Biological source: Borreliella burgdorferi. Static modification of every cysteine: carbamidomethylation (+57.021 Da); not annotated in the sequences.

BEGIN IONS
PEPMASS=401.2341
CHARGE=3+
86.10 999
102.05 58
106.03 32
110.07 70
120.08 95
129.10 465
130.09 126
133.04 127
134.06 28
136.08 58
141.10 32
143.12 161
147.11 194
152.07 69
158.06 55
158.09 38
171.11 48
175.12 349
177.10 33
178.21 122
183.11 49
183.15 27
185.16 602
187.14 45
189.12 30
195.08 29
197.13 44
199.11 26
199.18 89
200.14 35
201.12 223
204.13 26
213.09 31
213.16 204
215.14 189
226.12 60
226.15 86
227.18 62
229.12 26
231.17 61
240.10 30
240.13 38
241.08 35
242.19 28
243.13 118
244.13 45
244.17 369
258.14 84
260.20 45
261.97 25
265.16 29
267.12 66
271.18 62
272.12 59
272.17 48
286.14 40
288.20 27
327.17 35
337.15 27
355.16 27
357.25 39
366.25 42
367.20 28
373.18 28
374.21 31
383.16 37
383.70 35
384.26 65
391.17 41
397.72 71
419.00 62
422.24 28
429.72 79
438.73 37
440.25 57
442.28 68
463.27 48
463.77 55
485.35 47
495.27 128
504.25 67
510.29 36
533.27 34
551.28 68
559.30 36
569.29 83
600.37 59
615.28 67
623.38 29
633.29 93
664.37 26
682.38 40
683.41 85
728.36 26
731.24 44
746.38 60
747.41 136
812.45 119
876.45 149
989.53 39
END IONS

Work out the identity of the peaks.
- y1, 147.11
- y2, 244.17
- y3, 357.25
- y4, 485.35
- y5, 600.37
- y6, 747.41
- y6(2+), 374.21
- y7, 876.45
- y7(2+), 438.73
- y8, 989.53
- y8(2+), 495.27
- b2, 213.16
- y1-H2O, 129.10
- y1-NH3, 130.09
- y2-H2O, 226.15
- y6-CH4SO, 683.41
- y7-CH4SO, 812.45
- y7-H2O(2+), 429.72
- y8-CH4SO(2+), 463.27
- a2, 185.16
- int(M(ox)DK), 391.17
- int(M(ox)DKL), 504.25
- imm. L/I, 86.10
- imm. E, 102.05
- y8-CH4SO(2+) iso1, 463.77

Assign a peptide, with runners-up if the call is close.
IVLEM(ox)DKLPK
Probability: 99%

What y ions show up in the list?
y1, y2, y3, y4, y5, y6, y7 and y8.

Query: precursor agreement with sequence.
Calc. m/z 401.2335, error +1.4 ppm.

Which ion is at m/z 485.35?
m/z 485.35 is labelled y4, which refers to the last 4 residues (KLPK), charge 1+.

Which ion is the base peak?
At m/z 86.10: imm. L/I, corresponding to the immonium ion of leucine or isoleucine.